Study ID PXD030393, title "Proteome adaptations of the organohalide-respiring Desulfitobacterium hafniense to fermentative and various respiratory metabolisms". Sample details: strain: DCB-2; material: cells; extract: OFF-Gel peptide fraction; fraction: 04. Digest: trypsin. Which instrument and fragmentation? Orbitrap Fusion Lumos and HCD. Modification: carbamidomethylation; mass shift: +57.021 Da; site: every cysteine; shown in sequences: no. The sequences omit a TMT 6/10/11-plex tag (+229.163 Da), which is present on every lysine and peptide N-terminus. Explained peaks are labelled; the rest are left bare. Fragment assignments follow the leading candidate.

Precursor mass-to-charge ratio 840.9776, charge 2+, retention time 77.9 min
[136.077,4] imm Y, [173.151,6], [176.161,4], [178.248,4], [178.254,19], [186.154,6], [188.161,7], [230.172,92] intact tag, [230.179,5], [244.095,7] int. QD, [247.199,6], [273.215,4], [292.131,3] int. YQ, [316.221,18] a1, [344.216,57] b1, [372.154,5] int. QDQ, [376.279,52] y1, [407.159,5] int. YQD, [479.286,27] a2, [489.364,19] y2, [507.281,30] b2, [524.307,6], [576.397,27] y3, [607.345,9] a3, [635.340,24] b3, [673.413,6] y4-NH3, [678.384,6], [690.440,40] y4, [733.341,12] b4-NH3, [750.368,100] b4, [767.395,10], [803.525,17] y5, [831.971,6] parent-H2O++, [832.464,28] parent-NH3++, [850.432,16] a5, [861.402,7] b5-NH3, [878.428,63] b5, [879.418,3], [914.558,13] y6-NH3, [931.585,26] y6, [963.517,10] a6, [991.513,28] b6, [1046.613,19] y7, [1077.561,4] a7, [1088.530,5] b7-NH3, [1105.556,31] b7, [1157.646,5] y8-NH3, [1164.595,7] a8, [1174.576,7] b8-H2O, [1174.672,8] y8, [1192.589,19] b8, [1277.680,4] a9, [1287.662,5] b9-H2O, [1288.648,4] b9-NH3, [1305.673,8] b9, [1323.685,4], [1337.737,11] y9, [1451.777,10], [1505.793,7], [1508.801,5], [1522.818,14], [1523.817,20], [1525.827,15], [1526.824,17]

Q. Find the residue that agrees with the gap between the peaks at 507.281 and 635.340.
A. They sit 128.059 apart, and that matches glutamine (Q) (residue mass 128.059).

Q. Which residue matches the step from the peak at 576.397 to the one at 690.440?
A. The residue mass of asparagine (N) is 114.043, which matches the gap of 114.043.

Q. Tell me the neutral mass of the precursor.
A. 1679.941 Da, where the mass equals 2 times (m/z − 1.00728).

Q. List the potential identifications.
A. NYQDQINSLK
Certainty: 0.99

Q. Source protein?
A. Tetratricopeptide TPR_2 repeat protein (Dhaf_4917, B8G0H5), residues 39 to 48.

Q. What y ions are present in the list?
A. y1, y2, y3, y4, y5, y6, y7, y8 and y9.

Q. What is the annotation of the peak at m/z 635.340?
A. You are looking at b3 at m/z 635.340, which corresponds to the first 3 residues (NYQ), charge 1+.